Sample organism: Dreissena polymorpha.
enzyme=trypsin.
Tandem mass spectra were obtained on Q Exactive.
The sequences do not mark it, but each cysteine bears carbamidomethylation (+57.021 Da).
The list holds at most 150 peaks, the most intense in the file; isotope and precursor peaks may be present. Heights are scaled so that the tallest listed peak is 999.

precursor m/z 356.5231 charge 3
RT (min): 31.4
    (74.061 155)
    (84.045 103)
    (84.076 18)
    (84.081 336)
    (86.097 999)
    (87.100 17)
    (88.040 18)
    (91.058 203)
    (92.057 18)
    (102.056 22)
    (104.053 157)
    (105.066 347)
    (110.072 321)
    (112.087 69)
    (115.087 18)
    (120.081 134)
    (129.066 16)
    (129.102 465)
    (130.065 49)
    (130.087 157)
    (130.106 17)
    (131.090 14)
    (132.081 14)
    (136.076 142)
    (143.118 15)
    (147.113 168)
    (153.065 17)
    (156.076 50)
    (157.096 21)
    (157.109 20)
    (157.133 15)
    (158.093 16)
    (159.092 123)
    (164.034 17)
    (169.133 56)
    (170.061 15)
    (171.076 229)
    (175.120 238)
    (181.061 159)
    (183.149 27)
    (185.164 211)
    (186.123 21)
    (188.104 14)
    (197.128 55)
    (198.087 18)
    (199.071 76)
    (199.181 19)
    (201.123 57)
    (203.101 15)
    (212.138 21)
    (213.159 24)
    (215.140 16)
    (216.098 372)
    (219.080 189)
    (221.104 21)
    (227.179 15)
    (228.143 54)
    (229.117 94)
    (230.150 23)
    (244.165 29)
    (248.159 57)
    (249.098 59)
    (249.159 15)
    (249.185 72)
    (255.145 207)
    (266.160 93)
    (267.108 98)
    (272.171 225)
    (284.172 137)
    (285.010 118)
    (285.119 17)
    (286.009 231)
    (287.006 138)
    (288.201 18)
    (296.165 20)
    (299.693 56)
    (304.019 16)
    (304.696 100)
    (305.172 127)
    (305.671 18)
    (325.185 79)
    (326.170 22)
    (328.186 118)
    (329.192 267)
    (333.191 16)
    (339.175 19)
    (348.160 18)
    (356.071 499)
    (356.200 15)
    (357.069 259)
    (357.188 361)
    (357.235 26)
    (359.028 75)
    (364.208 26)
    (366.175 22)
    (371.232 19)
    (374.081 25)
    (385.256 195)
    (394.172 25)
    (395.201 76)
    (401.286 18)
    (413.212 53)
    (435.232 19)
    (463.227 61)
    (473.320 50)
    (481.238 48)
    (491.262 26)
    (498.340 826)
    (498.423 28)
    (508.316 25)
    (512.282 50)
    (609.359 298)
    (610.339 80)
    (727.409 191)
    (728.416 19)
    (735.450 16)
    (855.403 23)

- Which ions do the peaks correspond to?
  [(147.113, "y1 +K"), (74.061, "y1++"), (284.172, "y2 +H"), (413.212, "y3 +E"), (512.282, "y4 +V"), (305.172, "y5++ +P"), (855.403, "y7 +DM"), (213.159, "b2 +VI"), (328.186, "b3 +D"), (129.102, "y1-H2O"), (130.087, "y1-NH3"), (266.160, "y2-H2O"), (395.201, "y3-H2O"), (296.165, "y5-H2O++"), (185.164, "a2"), (326.170, "internal PVE"), (366.175, "internal VEH"), (463.227, "internal PVEH"), (84.045, "E-H2O immonium"), (84.081, "K-NH3 immonium"), (86.097, "L/I immonium"), (88.040, "D immonium"), (102.056, "E immonium"), (104.053, "M immonium"), (110.072, "H immonium"), (87.100, "L/I immonium M+1"), (130.106, "y1-H2O M+1"), (131.090, "y1-NH3 M+1"), (305.671, "y5++ M+1")]

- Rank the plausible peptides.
  VIDMPVEHK - 0.99

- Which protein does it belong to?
  Uncharacterized protein (DPMN_048100, A0A9D4DA43), residues 2605 to 2613; it is shared, with other genes numbering 1.

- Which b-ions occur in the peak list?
  b2 and b3.